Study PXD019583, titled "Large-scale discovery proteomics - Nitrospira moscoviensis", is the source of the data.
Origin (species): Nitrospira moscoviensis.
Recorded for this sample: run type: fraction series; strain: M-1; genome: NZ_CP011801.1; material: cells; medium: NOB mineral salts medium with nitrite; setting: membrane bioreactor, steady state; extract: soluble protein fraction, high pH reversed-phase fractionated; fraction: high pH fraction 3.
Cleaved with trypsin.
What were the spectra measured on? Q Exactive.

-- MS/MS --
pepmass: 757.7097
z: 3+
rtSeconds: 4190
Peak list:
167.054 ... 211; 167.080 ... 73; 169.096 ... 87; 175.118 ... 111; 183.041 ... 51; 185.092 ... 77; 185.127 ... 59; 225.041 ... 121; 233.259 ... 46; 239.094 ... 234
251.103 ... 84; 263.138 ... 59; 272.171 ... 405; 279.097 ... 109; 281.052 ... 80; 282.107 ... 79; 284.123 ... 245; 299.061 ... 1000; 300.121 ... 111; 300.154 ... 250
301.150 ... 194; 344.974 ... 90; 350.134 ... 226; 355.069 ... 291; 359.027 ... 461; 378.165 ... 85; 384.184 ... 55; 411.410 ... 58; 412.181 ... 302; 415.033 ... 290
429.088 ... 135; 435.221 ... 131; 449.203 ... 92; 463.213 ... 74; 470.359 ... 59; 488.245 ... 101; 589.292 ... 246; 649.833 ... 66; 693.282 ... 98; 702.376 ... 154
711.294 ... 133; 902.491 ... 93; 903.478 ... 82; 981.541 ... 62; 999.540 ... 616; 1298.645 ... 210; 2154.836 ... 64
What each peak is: [(175.118, "y1"), (272.171, "y2"), (488.245, "y4"), (589.292, "y5"), (702.376, "y6"), (902.491, "y8"), (999.540, "y9"), (1298.645, "y12"), (649.833, "y12++"), (185.127, "b2"), (300.154, "b3"), (463.213, "b4"), (384.184, "y3-NH3"), (981.541, "y9-H2O"), (435.221, "a4"), (282.107, "internal PSD-H2O"), (284.123, "internal PAD"), (300.121, "internal PSD"), (350.134, "internal ADY"), (378.165, "internal DYV"), (412.181, "internal PADQ"), (449.203, "internal ADYV")]
Peptide: IADYVPADQPSDPSLLTSEPR (very strong, 99%)
Modifications: none; Elemental formula: C99H155N25O36; Precursor error: +0.3 ppm; Matched intensity: 47%; Bond coverage: 11 of 20; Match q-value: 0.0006; Source protein: TPM domain-containing protein (NITMOv2_3680, A0A0K2GHH3); Organism: Nitrospira moscoviensis; Observed mass: 2270.107 Da; Order not fixed by the main ion series: I1-A2, V5-Q9, P10-D12, S14-L15, S18-E19